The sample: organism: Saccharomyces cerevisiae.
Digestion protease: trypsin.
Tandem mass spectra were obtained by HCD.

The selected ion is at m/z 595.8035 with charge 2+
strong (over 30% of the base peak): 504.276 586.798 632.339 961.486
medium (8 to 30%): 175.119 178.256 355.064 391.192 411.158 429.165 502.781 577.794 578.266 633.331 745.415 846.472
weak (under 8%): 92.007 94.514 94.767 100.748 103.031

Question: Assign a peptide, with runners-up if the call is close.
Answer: QTDTLQLSER - 99%

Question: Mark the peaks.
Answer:
175.119,y1
391.192,y3
504.276,y4
632.339,y5
745.415,y6
846.472,y7
961.486,y8
429.165,b4-NH3
586.798,prec-H2O²⁺

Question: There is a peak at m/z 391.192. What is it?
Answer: m/z 391.192 represents y3, namely the last 3 residues (SER), charge 1+.

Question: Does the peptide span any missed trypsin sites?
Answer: The peptide contains none.

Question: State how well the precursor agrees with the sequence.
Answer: The m/z calculates to 595.8042, so the error is -1.2 ppm.